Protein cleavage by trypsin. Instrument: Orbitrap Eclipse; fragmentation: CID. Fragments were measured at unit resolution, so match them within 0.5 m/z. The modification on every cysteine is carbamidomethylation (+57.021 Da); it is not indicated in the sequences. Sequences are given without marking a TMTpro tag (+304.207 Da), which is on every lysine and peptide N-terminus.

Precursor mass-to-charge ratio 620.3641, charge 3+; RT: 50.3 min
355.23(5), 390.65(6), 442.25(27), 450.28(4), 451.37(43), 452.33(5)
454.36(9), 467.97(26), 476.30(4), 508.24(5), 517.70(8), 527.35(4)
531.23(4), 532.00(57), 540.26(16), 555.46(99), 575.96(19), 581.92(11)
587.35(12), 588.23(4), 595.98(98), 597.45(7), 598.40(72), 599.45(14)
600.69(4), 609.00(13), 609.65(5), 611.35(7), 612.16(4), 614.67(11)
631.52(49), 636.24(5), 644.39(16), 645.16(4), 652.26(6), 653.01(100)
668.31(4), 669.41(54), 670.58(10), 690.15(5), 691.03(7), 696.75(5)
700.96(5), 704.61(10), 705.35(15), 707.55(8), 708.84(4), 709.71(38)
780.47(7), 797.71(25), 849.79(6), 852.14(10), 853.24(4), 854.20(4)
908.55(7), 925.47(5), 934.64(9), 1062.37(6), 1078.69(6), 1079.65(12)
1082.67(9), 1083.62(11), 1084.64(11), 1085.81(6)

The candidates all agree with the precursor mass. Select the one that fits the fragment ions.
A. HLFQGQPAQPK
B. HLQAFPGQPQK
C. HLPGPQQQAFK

C, that is, HLPGPQQQAFK.

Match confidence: very strong
Marked peaks: 451.37 = y1 +K; 598.40 = y2 +F; 669.41 = y3 +A; 797.71 = y4 +Q; 925.47 = y5 +Q; 575.96 = y7^2 +PQ; 653.01 = y9^2 +PG; 709.71 = y10^2 +L; 442.25 = b1 +H; 555.46 = b2 +L; 934.64 = b6; 467.97 = b6^2; 532.00 = b7^2 +Q; 595.98 = b8^2 +Q; 631.52 = b9^2 +A; 705.35 = b10^2 +F; 780.47 = y4-NH3; 614.67 = prec-H2O^3; 452.33 = y1 M+1; 599.45 = y2 M+1; 670.58 = y3 M+1